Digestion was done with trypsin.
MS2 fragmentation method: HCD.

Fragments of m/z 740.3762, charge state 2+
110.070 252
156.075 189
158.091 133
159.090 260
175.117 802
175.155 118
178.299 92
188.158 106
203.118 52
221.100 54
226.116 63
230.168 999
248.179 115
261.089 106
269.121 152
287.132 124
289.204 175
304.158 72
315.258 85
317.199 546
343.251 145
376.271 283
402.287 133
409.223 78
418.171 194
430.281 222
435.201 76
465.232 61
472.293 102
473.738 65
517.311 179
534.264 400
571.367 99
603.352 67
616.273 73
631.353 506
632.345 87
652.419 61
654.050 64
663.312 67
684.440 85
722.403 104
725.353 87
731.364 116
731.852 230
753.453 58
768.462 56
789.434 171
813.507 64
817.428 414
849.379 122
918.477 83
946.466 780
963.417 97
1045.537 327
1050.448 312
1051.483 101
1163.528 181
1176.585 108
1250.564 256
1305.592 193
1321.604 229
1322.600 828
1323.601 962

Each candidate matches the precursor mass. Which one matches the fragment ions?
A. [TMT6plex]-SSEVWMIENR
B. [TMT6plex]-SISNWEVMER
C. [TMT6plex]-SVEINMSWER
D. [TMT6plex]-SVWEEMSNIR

Option B: [TMT6plex]-SISNWEVMER. b and y ions with a match: 3 for A, 16 for B, 4 for C and 2 for D.

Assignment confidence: 99%
Annotated peaks:
158.091 y1-NH3
159.090 W immonium
175.117 y1
230.168 tag ion
261.089 internal ME
287.132 y2-NH3
289.204 a1
304.158 y2
317.199 b1
402.287 a2
418.171 y3-NH3
430.281 b2
435.201 y3
517.311 b3
534.264 y4
631.353 b4
663.312 y5
731.364 precursor-H2O++
731.852 precursor-NH3++
789.434 a5
817.428 b5
849.379 y6
918.477 a6
946.466 b6
963.417 y7
1045.537 b7
1050.448 y8
1163.528 y9
1176.585 b8